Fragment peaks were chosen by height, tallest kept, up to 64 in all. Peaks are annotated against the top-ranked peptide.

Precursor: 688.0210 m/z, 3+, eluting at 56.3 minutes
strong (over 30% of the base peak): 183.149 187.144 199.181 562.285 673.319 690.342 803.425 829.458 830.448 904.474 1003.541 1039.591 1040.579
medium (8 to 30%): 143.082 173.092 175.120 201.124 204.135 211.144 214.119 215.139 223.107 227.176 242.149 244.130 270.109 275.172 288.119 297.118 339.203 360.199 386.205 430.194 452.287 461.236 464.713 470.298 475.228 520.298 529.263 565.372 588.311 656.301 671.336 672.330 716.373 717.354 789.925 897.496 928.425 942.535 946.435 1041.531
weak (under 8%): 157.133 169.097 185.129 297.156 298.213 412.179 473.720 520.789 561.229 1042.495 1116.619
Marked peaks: 204.14 [y2 +GK]; 275.17 [y3 +A]; 461.24 [y5 +GE]; 562.29 [y6 +T]; 690.34 [y7 +Q]; 803.43 [y8 +I]; 904.47 [y9 +T]; 1003.54 [y10 +V]; 1116.62 [y11 +L]; 143.08 [b2 +AA]; 214.12 [b3 +A]; 430.19 [b5 +TD]; 561.23 [b6 +M]; 946.44 [b10]; 386.21 [y4-18]; 672.33 [y7-18]; 673.32 [y7-17]; 297.16 [b4-18]; 412.18 [b5-18]; 928.43 [b10-18]; 1042.50 [b11-17]; 173.09 [internal AT]; 187.14 [internal TL-28]; 201.12 [internal VT]; 215.14 [internal TL]; 242.15 [internal IQ]; 244.13 [internal AAT]; 270.11 [internal ATD-18]; 288.12 [internal ATD]
Leading candidate: AAATDMLGNTLVTIQTGEAGK - confident, 99%
Modifications: none
Chemical formula: C86H148N24O32S
Precursor mass error: -0.0 ppm
Measured neutral mass: 2061.041 Da
Order taken from the database: T4-D5, L7-T10, G17-E18, G20-K21
Likely interfering peptide: IIAATIENAQPILQIDNAR (3+, m/z 688.72): 175.12 [y1]; 227.18 [b2]; 298.21 [b3]; 360.20 [y3]; 470.30 [b5]; 475.23 [y4]; 588.31 [y5]; 716.37 [y6]; 829.46 [y7]; 942.54 [y8]; 1039.59 [y9]

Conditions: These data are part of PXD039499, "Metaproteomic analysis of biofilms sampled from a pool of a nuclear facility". Recorded for this sample: organism: biofilm bacterial community (Sphingomonas, Caulobacter, Acidovorax); material: biofilm scraped from pool wall; setting: storage pool for radioactive materials in a nuclear facility. Proteolysis: trypsin. MS/MS acquired on Q Exactive HF.